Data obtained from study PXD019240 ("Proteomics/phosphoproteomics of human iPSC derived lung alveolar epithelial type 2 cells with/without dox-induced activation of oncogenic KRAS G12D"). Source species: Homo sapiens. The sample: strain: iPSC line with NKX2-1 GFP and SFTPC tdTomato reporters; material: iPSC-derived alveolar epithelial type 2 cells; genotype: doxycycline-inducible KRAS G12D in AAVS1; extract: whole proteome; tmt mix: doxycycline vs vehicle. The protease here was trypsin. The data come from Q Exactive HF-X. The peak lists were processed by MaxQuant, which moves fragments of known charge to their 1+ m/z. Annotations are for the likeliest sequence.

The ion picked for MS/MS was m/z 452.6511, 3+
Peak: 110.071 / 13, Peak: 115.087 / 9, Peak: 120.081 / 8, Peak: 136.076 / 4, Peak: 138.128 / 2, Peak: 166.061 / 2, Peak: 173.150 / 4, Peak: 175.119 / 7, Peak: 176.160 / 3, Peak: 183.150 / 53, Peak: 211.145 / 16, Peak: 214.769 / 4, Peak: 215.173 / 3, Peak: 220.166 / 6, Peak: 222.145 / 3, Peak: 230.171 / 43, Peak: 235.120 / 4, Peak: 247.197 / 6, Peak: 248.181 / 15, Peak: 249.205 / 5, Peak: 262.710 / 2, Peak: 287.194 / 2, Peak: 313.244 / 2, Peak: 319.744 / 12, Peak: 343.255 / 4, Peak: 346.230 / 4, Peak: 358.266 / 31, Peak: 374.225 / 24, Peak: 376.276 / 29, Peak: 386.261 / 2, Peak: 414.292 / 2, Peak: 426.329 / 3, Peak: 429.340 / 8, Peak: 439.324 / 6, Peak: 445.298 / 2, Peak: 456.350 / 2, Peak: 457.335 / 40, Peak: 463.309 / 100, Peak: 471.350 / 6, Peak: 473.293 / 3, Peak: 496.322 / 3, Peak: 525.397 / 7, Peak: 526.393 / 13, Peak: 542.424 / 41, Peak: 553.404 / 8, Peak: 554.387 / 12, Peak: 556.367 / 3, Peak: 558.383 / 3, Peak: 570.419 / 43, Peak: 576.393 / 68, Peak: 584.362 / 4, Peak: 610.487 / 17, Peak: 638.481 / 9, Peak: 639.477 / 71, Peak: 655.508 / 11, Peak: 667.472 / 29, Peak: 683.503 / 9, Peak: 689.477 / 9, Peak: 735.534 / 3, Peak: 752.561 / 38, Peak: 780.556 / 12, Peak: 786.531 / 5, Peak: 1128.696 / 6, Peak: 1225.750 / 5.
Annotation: y1 at 376.276, y2 at 463.309, y3 at 576.393, y4 at 689.477, y5 at 786.531, b2 at 457.335, b3 at 570.419, b4 at 667.472, b5 at 780.556, y1-H2O at 358.266, y2-H2O at 445.298, y3-H2O at 558.383, b2-H2O at 439.324, b2-H2O²⁺ at 220.166, a2 at 429.340, a3 at 542.424, a4 at 639.477, a5 at 752.561, IP-CO internal at 183.150, IP internal at 211.145, intact tag at 230.171
Interpretation: K[TMT6plex]VIPIISK[TMT6plex] (85%); [TMT6plex]-KVIPIISK[TMT6plex] (10%)
The doubt is over which residue is modified.
Molecular formula: C59[13C]8H120N12[15N]2O14
Mass error: -0.2 ppm
Cleavages seen: 6 of 7
Protein: Formin-binding protein 1-like (FNBP1L, Q5T0N5)
Protein positions: 239-246
Taxon: Homo sapiens